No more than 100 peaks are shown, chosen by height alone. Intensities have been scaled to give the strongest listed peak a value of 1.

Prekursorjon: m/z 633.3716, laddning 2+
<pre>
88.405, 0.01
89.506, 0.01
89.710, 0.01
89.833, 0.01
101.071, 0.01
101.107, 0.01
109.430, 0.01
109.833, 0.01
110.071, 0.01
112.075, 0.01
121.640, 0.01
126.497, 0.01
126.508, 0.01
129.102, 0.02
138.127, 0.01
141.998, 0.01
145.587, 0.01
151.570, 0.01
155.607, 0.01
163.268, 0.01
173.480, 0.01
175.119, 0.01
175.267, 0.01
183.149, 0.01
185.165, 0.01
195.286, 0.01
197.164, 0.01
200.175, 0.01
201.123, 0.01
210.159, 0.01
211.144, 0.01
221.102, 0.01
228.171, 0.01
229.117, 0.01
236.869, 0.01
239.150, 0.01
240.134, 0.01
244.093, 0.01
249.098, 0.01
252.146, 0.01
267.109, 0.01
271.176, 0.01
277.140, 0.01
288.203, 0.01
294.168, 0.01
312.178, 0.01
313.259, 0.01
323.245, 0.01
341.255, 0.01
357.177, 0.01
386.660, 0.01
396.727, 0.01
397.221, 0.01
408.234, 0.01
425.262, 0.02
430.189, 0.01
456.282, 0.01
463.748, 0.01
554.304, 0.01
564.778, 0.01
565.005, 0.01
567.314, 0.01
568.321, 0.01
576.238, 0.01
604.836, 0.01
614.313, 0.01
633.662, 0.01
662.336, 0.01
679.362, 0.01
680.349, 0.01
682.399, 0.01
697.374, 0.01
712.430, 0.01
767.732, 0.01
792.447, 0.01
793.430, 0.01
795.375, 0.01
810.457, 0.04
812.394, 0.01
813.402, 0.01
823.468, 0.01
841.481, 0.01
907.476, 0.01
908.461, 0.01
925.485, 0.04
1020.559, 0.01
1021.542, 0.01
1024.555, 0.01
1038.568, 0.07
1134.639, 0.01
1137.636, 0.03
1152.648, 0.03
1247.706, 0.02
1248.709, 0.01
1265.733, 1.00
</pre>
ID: KVLDQKEHRL
Certainty: almost certain
Error: +2.7 ppm
Bonds covered: 9 of 9
Protein match: Heterogeneous nuclear ribonucleoprotein A/B (HNRNPAB, Q99729)
Residues: 125-134
Taxon: Homo sapiens
Neutral mass: 1264.729 Da
Order not fixed by the main ion series: none
Peak annotations:
imm(Q) 101.071
a1 101.107
imm(H) 110.071
a2 200.175
b2-H2O 210.159
b2-NH3 211.144
b2 228.171
y2-NH3 271.176
y2 288.203
a3 313.259
b3-H2O 323.245
b3 341.255
y6-H2O++ 396.727
y6-NH3++ 397.221
y3-NH3 408.234
y3 425.262
b4 456.282
y4 554.304
b5-NH3 567.314
b5-NH3 isotope 568.321
y5 682.399
b6 712.430
y6-H2O 792.447
y6-NH3 793.430
y6 810.457
b7-H2O 823.468
b7 841.481
y7-H2O 907.476
y7-NH3 908.461
y7 925.485
y8-H2O 1020.559
y8-NH3 1021.542
y8 1038.568
b9 1134.639
y9 1137.636
precursor 1265.733

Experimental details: organism=Homo sapiens. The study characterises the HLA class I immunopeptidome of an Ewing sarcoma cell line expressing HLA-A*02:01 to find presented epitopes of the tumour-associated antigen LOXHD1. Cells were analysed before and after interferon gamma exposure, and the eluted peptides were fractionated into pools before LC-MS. Experimental condition: run type: fraction series; strain: SK-N-MC expressing HLA-A*02:01; material: cells; health: Ewing sarcoma; treatment: untreated; extract: HLA class I peptides (bb7.2 immunoprecipitation); fraction: 2. Was there a digestion step? No, the peptides were measured without protease treatment. Acquisition was done on Orbitrap Fusion.